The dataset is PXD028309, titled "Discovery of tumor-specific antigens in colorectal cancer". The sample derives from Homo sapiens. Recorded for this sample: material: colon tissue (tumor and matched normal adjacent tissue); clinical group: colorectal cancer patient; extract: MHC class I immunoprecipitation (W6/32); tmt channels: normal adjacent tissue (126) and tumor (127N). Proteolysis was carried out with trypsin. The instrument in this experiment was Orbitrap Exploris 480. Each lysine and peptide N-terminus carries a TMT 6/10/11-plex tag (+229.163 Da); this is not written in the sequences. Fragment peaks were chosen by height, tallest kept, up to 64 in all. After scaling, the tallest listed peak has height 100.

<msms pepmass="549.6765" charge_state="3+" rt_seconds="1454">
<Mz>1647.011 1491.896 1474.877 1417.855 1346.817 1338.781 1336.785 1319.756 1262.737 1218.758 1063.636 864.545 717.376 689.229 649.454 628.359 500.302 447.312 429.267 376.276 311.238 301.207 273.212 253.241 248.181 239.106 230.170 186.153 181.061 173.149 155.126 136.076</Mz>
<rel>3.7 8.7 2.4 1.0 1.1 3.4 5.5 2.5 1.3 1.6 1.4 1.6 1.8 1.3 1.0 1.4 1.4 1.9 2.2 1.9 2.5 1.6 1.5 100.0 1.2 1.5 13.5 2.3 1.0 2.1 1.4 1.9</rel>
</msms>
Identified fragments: y1 +K = 376.276 | y2 +A = 447.312 | y7 = 1218.758 | y8 +Q = 1346.817 | b1 +A = 301.207 | b2 +Q = 429.267 | b3 +A = 500.302 | b4 +Q = 628.359 | a1 = 273.212 | prec = 1647.011 | cleaved tag = 230.170
Peptide matches:
* AQAQSQKAK (high, 90%)
Modified residues: only the fixed ones; Elemental formula: C63[13C]12H130N17[15N]3O20; Share of listed intensity explained: 18%; Cleavages seen: 6 of 8; From protein: Large ribosomal subunit protein eL34 (RPL34, P49207); Precursor neutral mass: 1646.008 Da